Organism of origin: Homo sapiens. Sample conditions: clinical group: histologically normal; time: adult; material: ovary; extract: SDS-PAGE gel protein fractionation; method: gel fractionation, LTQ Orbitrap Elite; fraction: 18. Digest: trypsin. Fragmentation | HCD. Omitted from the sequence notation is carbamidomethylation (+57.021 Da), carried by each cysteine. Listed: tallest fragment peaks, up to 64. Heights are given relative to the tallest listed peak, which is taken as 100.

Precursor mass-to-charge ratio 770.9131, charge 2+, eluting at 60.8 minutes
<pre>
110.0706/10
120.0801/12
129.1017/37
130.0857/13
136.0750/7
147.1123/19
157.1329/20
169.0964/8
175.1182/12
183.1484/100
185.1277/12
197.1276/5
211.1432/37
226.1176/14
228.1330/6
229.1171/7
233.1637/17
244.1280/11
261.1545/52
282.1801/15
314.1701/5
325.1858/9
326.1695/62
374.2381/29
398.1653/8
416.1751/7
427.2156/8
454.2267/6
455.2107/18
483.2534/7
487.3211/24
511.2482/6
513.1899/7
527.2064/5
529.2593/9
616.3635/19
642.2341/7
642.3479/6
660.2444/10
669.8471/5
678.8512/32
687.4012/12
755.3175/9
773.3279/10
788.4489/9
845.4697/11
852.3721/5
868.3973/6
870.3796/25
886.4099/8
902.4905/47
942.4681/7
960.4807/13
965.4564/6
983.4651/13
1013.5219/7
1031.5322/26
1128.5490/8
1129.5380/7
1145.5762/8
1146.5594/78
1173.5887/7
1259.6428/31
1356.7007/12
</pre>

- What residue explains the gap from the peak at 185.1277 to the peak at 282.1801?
  Measured gap 97.0524 versus residue mass 97.0528: a match to proline (P).

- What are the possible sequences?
  LAPLN[+0.9840]EGGTAELLNK (prob. 0.99)

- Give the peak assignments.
  - int(PL-CO), 183.1484
- y11+, 1146.5594
- int(PLN[+0.9840]), 326.1695
- y2+, 261.1545
- y9+, 902.4905
- int(PL), 211.1432
- y1-H2O+, 129.1017
- y13++, 678.8512
- y12+, 1259.6428
- y3+, 374.2381
- y10+, 1031.5322
- y4+, 487.3211
- a2+, 157.1329
- y1+, 147.1123
- y5+, 616.3635
- int(PLN[+0.9840]E), 455.2107
- b3+, 282.1801
- y1-NH3+, 130.0857
- b2+, 185.1277
- y6+, 687.4012
- y13+, 1356.7007
- y2-NH3+, 244.1280
- y8+, 845.4697
- y7+, 788.4489
- int(AP), 169.0964
- y11-H2O+, 1128.5490
- y11-NH3+, 1129.5380
- int(LN[+0.9840]), 229.1171
- y10-H2O+, 1013.5219
- int(LN), 228.1330
- int(AEL), 314.1701
- y13-H2O++, 669.8471

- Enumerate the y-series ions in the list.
  y1, y2, y3, y4, y5, y6, y7, y8, y9, y10, y11, y12 and y13.

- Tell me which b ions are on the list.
  b2 and b3.